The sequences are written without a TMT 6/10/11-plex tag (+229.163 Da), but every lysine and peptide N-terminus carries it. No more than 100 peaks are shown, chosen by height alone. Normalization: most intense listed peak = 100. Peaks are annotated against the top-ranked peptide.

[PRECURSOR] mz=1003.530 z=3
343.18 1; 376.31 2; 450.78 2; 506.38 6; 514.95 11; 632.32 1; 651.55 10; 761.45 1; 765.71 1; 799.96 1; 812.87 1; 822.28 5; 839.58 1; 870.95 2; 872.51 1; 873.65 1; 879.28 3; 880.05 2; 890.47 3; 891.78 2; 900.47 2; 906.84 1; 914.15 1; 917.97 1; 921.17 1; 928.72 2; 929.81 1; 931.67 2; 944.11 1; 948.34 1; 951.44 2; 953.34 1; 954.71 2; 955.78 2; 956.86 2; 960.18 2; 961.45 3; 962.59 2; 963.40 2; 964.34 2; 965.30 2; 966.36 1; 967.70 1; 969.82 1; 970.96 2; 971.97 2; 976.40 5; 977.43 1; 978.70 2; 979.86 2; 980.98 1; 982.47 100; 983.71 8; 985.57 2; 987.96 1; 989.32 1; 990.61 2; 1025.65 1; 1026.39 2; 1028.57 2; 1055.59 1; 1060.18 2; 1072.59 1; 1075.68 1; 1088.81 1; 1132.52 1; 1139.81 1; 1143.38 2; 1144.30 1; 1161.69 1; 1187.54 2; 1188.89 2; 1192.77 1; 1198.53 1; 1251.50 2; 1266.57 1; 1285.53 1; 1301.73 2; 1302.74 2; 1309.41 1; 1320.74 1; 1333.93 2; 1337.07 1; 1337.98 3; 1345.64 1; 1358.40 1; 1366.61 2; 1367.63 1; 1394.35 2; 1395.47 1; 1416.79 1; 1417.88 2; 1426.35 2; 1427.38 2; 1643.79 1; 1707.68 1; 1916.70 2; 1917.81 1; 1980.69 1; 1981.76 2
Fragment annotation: [(900.47, "y6"), (1028.57, "y7"), (514.95, "y7++"), (1301.73, "y10"), (651.55, "y10++"), (822.28, "y13++"), (879.28, "y14++"), (1333.93, "y22++"), (890.47, "b6"), (961.45, "a7"), (1302.74, "y10 13C")]
Sequences that fit:
* LAFAEEVM(+15.99)DDILDSADQPLTGRK (confident)
Modifications: oxidation on M8; Chemical formula: C125[13C]8H216N30[15N]2O44S; Calculated mass: 3007.5578 Da; Share of listed intensity explained: 16%; Bonds covered: 7 of 22; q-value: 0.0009; From protein: DNA-directed RNA polymerase, mitochondrial (POLRMT, O00411)

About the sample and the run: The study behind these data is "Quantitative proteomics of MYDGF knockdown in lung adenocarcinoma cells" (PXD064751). The analysed material came from Homo sapiens. The sample was digested using trypsin. The peptide ions were fragmented by CID; the mass spectrometer was Orbitrap Fusion Lumos. Fragment masses are of low resolution, good to about 0.5 m/z.